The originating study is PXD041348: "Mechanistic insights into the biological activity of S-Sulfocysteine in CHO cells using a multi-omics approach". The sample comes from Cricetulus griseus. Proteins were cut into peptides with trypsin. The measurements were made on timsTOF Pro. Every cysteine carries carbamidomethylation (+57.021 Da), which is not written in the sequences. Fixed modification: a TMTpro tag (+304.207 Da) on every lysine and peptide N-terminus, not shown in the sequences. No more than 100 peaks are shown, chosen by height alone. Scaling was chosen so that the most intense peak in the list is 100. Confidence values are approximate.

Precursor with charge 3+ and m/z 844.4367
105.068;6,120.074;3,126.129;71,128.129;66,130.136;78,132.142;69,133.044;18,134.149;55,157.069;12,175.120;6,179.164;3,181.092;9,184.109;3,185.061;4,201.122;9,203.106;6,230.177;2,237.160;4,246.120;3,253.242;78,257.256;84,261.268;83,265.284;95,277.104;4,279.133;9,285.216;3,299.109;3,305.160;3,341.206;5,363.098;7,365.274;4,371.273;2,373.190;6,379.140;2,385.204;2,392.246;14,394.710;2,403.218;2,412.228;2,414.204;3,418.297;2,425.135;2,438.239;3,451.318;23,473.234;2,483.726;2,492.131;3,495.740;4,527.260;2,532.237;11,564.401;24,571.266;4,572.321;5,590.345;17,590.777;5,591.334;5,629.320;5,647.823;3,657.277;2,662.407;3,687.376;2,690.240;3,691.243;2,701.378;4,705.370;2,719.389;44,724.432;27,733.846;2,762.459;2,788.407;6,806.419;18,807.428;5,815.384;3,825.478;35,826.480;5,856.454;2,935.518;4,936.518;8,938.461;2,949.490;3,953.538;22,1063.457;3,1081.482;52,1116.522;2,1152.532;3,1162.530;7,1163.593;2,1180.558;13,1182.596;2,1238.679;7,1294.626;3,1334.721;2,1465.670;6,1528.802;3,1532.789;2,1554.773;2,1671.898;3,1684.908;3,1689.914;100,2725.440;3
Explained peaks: {"451.32": "y1 +K", "564.40": "y2 +I", "724.43": "y3 +C", "825.48": "y4 +T", "953.54": "y5 +Q", "591.33": "y7++ +DI", "1238.68": "y8 +G", "392.25": "b1 +S", "590.35": "b3 +PT", "719.39": "b4 +E", "806.42": "b5 +S", "1081.48": "b7 +CD", "1180.56": "b8 +V", "1465.67": "b11 +LGD", "935.52": "y5-H2O", "936.52": "y5-NH3", "1334.72": "y9-NH3", "701.38": "b4-H2O", "788.41": "b5-H2O", "1063.46": "b7-H2O", "1162.53": "b8-H2O", "363.10": "int SCD", "385.20": "int DVLG", "690.24": "int PTESCD", "133.04": "C(cam) immonium", "126.13": "tag reporter", "128.13": "tag reporter", "130.14": "tag reporter", "132.14": "tag reporter", "134.15": "tag reporter", "691.24": "int PTESCD M+1", "807.43": "b5 M+1", "826.48": "y4 M+1"}
Suggested sequence: SPTESCDVLGDIQTCIK
How sure: confident
PTMs: only the fixed ones; Molecular formula: C94[13C]14H181N23[15N]4O37S2; Theoretical neutral mass: 2530.2904 Da; Precursor neutral mass: 2530.288 Da